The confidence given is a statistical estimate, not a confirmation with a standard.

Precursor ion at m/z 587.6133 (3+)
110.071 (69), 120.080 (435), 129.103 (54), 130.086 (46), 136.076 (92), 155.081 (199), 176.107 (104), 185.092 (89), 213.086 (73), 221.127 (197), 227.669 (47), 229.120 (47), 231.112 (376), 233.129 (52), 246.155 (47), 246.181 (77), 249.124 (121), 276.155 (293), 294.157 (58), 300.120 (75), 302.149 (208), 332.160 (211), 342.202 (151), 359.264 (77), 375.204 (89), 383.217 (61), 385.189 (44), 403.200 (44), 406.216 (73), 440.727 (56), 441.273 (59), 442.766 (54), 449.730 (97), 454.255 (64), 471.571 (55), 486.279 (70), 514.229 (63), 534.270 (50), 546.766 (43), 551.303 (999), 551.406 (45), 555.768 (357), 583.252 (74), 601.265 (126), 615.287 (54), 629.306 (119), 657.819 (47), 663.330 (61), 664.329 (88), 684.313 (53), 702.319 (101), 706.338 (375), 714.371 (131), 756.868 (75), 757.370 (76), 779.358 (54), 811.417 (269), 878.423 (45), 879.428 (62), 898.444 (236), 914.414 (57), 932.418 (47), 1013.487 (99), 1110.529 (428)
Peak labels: H immonium (110.071); F immonium (120.080); Y immonium (136.076); internal PG (155.081); internal SP (185.092); internal PD (213.086); a(2) (221.127); b(2)-18 (231.112); y(2) (246.155); b(2) (249.124); y(5)(2+) (276.155); internal PDS (300.120); internal PGF (302.149); b(3)-18 (332.160); y(3) (383.217); internal TPGF (403.200); y(7)(2+) (406.216); y(8)-18(2+) (440.727); y(8)(2+) (449.730); y(4) (454.255); internal PGFPD (514.229); y(5)-17 (534.270); y(10)-18(2+) (546.766); y(5) (551.303); y(10)(2+) (555.768); internal PGFPDS (601.265); y(11)(2+) (629.306); y(12)(2+) (657.819); y(13)(2+) (706.338); y(6) (714.371); y(14)(2+) (756.868); y(14)(2+) isotope (757.370); y(7) (811.417); y(8) (898.444); b(9)-18 (932.418); y(9) (1013.487); y(10) (1110.529)
Matches:
* FTTPGFPDSPYPAHAR (confidence 99%)
Share of listed intensity explained: 78%
Bond coverage: 13 of 15
Species: Homo sapiens
Residues whose order the peaks leave open: F1-T2, A15-R16

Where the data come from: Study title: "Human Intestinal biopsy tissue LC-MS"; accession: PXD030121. The sample under study is from Homo sapiens. Enzyme: trypsin. Acquired on Orbitrap Exploris 480 with HCD.